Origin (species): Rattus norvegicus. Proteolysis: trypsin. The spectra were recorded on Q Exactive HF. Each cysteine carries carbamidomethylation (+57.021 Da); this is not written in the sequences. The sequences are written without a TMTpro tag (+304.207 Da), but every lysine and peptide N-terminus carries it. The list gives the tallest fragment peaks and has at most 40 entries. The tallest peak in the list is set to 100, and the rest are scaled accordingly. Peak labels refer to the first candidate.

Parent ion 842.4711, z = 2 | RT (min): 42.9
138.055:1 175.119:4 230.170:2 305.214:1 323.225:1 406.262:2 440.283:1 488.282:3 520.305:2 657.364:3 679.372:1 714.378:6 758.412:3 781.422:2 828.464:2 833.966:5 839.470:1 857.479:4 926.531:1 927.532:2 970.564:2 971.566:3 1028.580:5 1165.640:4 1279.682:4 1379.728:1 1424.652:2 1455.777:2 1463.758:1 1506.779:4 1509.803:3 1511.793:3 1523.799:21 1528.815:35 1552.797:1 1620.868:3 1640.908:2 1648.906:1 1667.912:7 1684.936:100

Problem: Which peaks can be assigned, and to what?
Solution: y1+ +R 175.12, y4+ +ALE 488.28, y6+ +PE 714.38, y8+ +VL 926.53, b1+ +T 406.26, b2+ +N 520.31, b3+ +H 657.36, b4+ +T 758.41, b5+ +V 857.48, b6+ +L 970.56, b5-H2O+ 839.47, intact tag 305.21

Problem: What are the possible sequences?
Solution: TNHTVLPEALER (prob. 99%)

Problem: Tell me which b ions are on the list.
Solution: b1, b2, b3, b4, b5 and b6.

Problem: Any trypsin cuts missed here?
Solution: No.